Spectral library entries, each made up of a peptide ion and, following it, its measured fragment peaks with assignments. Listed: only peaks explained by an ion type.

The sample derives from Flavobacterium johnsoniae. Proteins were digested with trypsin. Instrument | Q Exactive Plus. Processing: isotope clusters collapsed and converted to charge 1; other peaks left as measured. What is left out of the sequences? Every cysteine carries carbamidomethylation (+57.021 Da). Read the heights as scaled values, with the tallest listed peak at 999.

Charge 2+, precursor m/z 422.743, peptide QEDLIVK
72.081 468 Imm-V
84.045 301 Imm-E-H2O
84.081 275 Imm-K-NH3
86.097 999 Imm-L/I
88.040 46 Imm-D
101.071 184 a(1)+
101.107 30 Imm-K
102.055 36 Imm-E
129.102 489 y(1)-H2O+
130.086 405 y(1)-NH3+
147.112 795 y(1)+
228.170 77 y(2)-H2O+
230.113 41 a(2)+
240.096 34 b(2)-H2O+
241.081 184 b(2)-NH3+
246.181 482 y(2)+
342.202 59 internal-DLI
355.124 83 b(3)-H2O+
356.108 142 b(3)-NH3+
358.161 35 internal-EDL
359.264 269 y(3)+
468.207 248 b(4)-H2O+
469.193 168 b(4)-NH3+
472.350 67 y(4)+
486.220 27 b(4)+
581.290 302 b(5)-H2O+
587.375 246 y(5)+
680.356 39 b(6)-H2O+
698.409 20 y(6)-H2O+
716.419 32 y(6)+
How sure: confident, 99%

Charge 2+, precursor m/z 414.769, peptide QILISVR
60.045 26 Imm-S
72.081 49 Imm-V
84.045 55 Imm-Q-NH3
86.097 922 Imm-L/I
101.071 35 a(1)+
158.092 29 y(1)-NH3+
159.112 32 internal-SV-CO
175.119 216 y(1)+
187.107 19 internal-SV
199.180 103 internal-IL-CO
214.155 295 a(2)+
224.139 171 b(2)-H2O+
225.121 17 b(2)-NH3+
227.174 43 internal-IL
242.149 45 b(2)+
257.160 25 y(2)-NH3+
274.187 50 y(2)+
337.223 55 b(3)-H2O+
338.204 31 b(3)-NH3+
344.193 38 y(3)-NH3+
361.218 616 y(3)+
456.294 16 y(4)-H2O+
474.302 516 y(4)+
570.364 14 y(5)-NH3+
587.386 999 y(5)+
700.473 30 y(6)+
How sure: confident, 99%

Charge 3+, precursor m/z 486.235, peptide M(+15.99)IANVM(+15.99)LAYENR
136.076 642 Imm-Y
175.119 329 y(1)+
233.130 313 a(2)+
261.124 174 b(2)+
289.161 294 y(2)+
545.272 527 b(5)+
581.270 999 y(4)+
652.304 505 y(5)+
765.381 269 y(6)+
How sure: confident, 99%